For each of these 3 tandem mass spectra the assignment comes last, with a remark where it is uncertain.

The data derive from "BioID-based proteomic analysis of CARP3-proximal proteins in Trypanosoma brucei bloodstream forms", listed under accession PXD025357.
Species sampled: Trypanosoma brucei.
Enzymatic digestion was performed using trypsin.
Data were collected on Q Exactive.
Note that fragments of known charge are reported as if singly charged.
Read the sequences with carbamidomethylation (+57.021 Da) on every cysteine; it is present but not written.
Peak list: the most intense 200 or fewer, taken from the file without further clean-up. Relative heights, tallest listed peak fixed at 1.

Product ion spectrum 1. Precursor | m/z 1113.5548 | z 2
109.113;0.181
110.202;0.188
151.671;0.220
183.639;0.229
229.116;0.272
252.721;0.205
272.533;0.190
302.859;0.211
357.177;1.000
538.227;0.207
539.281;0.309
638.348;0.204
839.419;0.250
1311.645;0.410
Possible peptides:
1. DLQLSVMQPEFVTLFDSEK (prob. 60%)
Annotated peaks: 357.177 = b3 | 1311.645 = y11 | 539.281 = b5-H2O | 229.116 = b2 | 839.419 = y7 | 638.348 = b6-H2O

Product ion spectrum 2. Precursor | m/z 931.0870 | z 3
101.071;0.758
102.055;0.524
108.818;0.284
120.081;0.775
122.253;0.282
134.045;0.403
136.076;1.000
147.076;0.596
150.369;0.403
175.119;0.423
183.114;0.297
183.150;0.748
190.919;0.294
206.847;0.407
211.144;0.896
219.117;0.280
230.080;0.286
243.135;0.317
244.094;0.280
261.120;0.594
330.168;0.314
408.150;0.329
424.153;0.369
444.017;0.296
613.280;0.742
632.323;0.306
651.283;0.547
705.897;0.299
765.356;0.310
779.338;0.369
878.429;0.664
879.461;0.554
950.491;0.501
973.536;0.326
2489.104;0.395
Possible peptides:
1. FEM[+15.9949]QVQELTDIATQLNQSQYM[+15.9949]NQ (prob. 90%)
Annotated peaks: 136.076 = immonium Y | 120.081 = immonium F | 101.071 = immonium Q | 147.076 = y1 | 261.120 = y2 | 651.283 = b5 | 102.055 = immonium E | 424.153 = b3 | 779.338 = b6 | 408.150 = y3 | 330.168 = int LTD | 244.094 = y2-NH3

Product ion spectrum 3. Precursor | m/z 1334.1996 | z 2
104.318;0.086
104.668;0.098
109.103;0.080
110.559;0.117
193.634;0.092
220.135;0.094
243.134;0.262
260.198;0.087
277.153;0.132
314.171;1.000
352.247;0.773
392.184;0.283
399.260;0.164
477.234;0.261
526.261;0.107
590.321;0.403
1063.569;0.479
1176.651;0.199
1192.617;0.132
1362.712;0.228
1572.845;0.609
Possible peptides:
1. IEAIYLDYNPIGEIGGEALYNVLK (prob. 90%)
Annotated peaks: 314.171 = b3 | 1572.845 = y15 | 1063.569 = y10 | 590.321 = b5 | 392.184 = int YLD | 243.134 = b2 | 477.234 = int EAIY | 1362.712 = b12 | 1176.651 = y11 | 277.153 = int IY | 260.198 = y2